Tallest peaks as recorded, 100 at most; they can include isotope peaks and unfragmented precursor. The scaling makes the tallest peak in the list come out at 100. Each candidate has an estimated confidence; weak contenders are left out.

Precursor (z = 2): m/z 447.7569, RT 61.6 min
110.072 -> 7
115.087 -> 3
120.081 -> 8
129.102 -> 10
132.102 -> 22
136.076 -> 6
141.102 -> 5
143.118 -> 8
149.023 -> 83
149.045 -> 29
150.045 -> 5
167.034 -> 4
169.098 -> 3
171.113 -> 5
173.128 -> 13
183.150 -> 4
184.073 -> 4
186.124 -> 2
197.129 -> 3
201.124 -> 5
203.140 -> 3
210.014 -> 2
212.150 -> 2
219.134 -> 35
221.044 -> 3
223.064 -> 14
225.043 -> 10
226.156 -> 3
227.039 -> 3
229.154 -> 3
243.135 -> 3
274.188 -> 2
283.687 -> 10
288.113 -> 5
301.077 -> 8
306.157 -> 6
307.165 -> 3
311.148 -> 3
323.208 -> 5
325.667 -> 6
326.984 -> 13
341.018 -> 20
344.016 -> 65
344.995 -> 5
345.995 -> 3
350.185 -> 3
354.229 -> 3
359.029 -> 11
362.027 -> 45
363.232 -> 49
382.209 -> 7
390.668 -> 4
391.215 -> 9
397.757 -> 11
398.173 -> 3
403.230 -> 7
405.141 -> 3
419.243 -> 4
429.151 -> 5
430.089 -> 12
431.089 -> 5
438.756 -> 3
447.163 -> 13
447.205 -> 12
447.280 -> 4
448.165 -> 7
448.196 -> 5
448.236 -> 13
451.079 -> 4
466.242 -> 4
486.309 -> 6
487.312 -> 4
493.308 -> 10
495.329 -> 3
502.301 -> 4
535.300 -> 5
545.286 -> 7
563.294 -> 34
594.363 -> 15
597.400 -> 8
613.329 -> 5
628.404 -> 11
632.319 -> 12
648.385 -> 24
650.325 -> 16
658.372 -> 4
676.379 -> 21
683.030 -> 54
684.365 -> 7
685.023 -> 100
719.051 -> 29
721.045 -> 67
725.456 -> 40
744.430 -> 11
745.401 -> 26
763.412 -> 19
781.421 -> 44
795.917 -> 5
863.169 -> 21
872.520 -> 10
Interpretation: LPAHSGLSL
Estimated confidence: 99%
Could also be: none in contention
PTMs: none; Formula: C40H67N11O12; Mass error: +2.4 ppm; Intensity explained: 23%; Bond coverage: 7 of 8; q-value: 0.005; Protein match: Stabilin-1 (STAB1, Q9NY15); Organism: Homo sapiens; Measured neutral mass: 893.499 Da; Order not shown by the fragments: S5-G6
What each peak is: 781.421 is y8, 219.134 is y2, 563.294 is b6, 745.401 is b8-H2O, 648.385 is a7, 132.102 is y1, 676.379 is b7, 763.412 is b8, 391.215 is y8(2+), 545.286 is b6-H2O, 684.365 is y7, 382.209 is b8(2+), 110.072 is imm. H, 306.157 is int(PAH), 535.300 is a6, 201.124 is y2-H2O, 613.329 is y6, 183.150 is a2, 658.372 is b7-H2O, 419.243 is b4, 438.756 is prec-H2O(2+), 307.165 is y6(2+)

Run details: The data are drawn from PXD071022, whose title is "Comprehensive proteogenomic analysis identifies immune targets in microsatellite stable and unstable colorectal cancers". Species of origin: Homo sapiens. Conditions of this sample: material: primary tumor tissue (colon); clinical group: colorectal adenocarcinoma; extract: HLA class I peptides (W6/32 immunoprecipitation). A protease was not used on the sample before the peptides were measured. MS instrument: Orbitrap Ascend.